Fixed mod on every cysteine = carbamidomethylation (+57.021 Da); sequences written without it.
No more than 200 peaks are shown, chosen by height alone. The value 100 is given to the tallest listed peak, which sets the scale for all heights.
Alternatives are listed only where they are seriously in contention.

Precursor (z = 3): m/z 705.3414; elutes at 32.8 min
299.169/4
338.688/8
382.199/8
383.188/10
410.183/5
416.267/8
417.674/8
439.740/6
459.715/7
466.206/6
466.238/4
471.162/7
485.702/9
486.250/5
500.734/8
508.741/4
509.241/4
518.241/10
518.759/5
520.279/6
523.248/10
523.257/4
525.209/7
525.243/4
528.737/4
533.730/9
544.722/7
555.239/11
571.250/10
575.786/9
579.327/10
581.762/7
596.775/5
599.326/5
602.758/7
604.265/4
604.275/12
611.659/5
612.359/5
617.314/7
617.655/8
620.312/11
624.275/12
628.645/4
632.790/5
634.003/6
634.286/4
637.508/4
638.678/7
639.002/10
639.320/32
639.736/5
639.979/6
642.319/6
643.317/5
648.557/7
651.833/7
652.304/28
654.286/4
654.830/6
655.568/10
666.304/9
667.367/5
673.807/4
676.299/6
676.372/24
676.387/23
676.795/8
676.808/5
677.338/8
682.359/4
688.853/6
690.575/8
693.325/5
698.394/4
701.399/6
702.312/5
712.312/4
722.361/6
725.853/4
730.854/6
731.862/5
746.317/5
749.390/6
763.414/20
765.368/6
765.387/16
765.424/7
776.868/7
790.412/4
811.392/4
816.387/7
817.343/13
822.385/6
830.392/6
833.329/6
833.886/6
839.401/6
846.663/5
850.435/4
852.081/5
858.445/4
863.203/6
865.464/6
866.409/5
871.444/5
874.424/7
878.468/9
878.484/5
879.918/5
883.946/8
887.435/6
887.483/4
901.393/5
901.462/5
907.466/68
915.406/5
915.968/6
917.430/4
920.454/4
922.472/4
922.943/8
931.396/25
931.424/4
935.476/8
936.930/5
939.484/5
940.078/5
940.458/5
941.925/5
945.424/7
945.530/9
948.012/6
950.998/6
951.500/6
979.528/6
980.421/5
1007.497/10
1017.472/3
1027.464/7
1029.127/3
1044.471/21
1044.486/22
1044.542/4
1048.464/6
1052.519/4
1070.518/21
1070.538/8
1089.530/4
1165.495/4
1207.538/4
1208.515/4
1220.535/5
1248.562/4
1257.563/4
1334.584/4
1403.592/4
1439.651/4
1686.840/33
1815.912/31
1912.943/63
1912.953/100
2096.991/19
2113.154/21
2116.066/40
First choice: SNPELM(+15.99)QKYELLEM(+15.99)QTK
Match probability: 0.99
Also possible: -
Formula: C90H148N22O32S2; Calculated monoisotopic mass: 2113.0071 Da; Bonds covered: 8 of 16; Protein match: Zinc metalloprotease (D1632_04510, A0A3M7LD45); Order taken from the database: S1-N2, L5-Y9, M14-K17
Fragment matches:
ion	m/z
y15	1912.943
y13	1686.840
y14	1815.912
y5	652.304
y6	765.387
y6++	383.188
y4	523.248
y8	1007.497
y7	878.468
y7++	439.740
y5-H2O	634.286

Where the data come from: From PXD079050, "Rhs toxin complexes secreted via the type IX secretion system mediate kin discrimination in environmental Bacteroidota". Biological source: Chryseobacterium nematophagum. Conditions of this sample: material: culture supernatant (secreted proteins); genotype: wild type; time: overnight culture; extract: TCA precipitation. The peptides come from proteins digested with trypsin. Instrument | timsTOF HT.